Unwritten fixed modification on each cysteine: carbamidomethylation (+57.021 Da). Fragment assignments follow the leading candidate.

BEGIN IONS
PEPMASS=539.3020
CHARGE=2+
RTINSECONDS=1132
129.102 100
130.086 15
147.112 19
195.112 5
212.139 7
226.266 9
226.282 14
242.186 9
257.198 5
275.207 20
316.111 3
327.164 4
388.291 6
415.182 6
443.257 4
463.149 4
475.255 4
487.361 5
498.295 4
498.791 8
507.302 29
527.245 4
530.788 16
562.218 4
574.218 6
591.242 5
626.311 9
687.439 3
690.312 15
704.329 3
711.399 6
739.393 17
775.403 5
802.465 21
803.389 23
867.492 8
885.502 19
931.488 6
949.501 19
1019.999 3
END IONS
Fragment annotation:
y1 +K 147.11
y2 +K 275.21
y3 +L 388.29
y4 +V 487.36
y6 +AE 687.44
y7 +D 802.47
y8 +M[+15.9949] 949.50
y8++ 475.26
b5 591.24
b6 +V 690.31
b7 +L 803.39
b8 +K 931.49
y1-H2O 129.10
y1-NH3 130.09
y2-H2O 257.20
y8-CH4SO 885.50
y8-CH4SO++ 443.26
b2-CH4SO 212.14
b3-CH4SO 327.16
b5-CH4SO 527.25
b5-NH3 574.22
b6-CH4SO 626.31
b7-CH4SO 739.39
b8-CH4SO 867.49
a7 775.40
precursor-CH4SO++ 507.30
precursor-NH3++ 530.79
internal DAE 316.11
internal DAEV 415.18
internal M[+15.9949]DAE 463.15
Possible peptides:
* KM[+15.9949]DAEVLKK, 99%
Elemental formula: C46H84N12O15S; Explained intensity: 86%; Cleavages seen: 7 of 8; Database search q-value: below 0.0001; Protein match: Large ribosomal subunit protein uL18 C-terminal eukaryotes domain-containing protein (CHLRE_14g621450v5, A8HP55); Protein positions: 189-197; Observed mass: 1076.589 Da; Order taken from the database: A4-E5

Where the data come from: The study covers Synechocystis sp. PCC 6803 and Chlamydomonas reinhardtii. Conditions of this sample: extract: co-immunoprecipitation eluate, in-gel trypsin digest. The peptides result from digestion with trypsin. Acquired with HCD fragmentation.